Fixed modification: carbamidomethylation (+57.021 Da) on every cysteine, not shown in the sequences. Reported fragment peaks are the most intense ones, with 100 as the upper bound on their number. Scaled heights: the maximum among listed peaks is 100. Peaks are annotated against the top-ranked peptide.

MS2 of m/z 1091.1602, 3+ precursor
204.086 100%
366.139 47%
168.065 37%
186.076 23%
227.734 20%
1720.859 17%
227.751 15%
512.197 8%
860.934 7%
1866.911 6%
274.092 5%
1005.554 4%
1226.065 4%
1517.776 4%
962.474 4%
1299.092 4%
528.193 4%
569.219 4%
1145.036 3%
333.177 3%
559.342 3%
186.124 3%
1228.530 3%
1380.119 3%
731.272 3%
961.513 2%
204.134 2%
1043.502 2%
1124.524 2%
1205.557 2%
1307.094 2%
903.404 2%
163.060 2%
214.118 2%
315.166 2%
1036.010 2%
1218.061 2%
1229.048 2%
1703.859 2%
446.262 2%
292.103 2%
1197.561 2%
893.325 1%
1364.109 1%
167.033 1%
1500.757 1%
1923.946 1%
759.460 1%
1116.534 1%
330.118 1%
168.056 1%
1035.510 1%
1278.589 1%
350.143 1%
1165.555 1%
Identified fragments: 903.404 (y8), 1228.530 (y23++), 1364.109 (y26++)
Putative peptide: VESTQASLPSEHSSLSSSSHCAVPEENESAK, 60%
Observed mass: 3270.459 Da

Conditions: Enzyme: trypsin. Fragmentation technique: HCD.